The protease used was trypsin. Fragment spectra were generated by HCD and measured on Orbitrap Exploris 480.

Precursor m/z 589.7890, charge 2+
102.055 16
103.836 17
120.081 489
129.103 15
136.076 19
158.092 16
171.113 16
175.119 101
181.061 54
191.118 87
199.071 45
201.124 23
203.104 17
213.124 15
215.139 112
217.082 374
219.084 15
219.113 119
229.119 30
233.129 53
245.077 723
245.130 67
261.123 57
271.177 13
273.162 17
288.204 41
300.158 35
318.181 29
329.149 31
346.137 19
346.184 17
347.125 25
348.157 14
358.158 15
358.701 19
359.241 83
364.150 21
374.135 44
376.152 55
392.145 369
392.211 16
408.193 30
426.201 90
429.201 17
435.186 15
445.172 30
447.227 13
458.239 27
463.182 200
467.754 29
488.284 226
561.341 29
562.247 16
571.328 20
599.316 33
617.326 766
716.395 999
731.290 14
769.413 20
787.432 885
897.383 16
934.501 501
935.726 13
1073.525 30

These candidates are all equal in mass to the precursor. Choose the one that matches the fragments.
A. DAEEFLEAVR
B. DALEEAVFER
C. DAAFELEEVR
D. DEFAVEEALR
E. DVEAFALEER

(D)

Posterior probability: 0.99
Fragment assignments: 102.055 is imm(E); 120.081 is imm(F); 158.092 is y1-NH3; 171.113 is int(AV); 175.119 is y1; 191.118 is int(FA-CO); 201.124 is int(VE-CO); 217.082 is a2; 219.113 is int(FA); 229.119 is int(VE); 245.077 is b2; 271.177 is y2-NH3; 288.204 is y2; 300.158 is y5-H2O^2+; 318.181 is int(FAV); 348.157 is int(EFA); 358.701 is y6^2+; 359.241 is y3; 364.150 is a3; 374.135 is b3-H2O; 392.145 is b3; 429.201 is int(AVEE); 435.186 is a4; 445.172 is b4-H2O; 447.227 is int(EFAV); 463.182 is b4; 467.754 is y8^2+; 488.284 is y4; 562.247 is b5; 599.316 is y5-H2O; 617.326 is y5; 716.395 is y6; 769.413 is y7-H2O; 787.432 is y7; 934.501 is y8